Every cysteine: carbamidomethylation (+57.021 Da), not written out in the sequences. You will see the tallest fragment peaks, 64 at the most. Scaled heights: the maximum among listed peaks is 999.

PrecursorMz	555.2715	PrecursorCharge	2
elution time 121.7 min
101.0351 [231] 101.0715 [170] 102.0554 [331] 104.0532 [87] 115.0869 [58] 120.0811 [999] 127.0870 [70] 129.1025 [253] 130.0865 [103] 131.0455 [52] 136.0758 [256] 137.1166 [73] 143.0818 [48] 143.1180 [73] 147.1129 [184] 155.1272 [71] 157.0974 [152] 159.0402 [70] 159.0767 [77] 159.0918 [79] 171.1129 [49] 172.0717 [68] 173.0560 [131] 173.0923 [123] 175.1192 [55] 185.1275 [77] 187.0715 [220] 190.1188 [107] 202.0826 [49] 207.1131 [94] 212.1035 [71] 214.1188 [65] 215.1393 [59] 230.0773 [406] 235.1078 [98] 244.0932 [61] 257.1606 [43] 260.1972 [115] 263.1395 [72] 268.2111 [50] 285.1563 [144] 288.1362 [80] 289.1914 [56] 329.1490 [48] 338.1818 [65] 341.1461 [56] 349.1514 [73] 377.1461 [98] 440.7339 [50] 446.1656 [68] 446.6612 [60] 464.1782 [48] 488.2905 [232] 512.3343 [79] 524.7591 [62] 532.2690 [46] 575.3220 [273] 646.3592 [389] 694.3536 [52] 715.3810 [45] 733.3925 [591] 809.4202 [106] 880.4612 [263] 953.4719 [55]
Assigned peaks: 101.0351: b1, 102.0554: E immonium, 104.0532: M immonium, 120.0811: F immonium, 129.1025: y1-H2O, 130.0865: y1-NH3, 147.1129: y1, 159.0767: int(SA), 202.0826: a2, 207.1131: int(FS-CO), 230.0773: b2, 235.1078: int(FS), 260.1972: y2, 349.1514: a3, 377.1461: b3, 440.7339: y8 2+, 446.1656: b4-H2O, 464.1782: b4, 488.2905: y4, 575.3220: y5, 646.3592: y6, 715.3810: y7-H2O, 733.3925: y7, 880.4612: y8
Proposed peptides:
#1 (+43.01)-GEFSASPMLK (firm)
Chemical formula: C48H76N12O16S; Error: +5.5 ppm; Share of listed intensity explained: 61%; Bonds covered: 8 of 9; Protein: Serine/arginine repetitive matrix protein 2 (SRRM2, Q9UQ35); Location: 1119-1128; Organism: Homo sapiens

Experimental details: Organism of origin: Homo sapiens. Sample details: material: cells; strain: 143B.TK- and its rho0 derivative (mixed); method: SILAC labelling, Q Exactive; silac mix: rho0 cells versus parental 143B.TK- cells. Enzymatic digestion was performed using trypsin. Acquired with HCD fragmentation.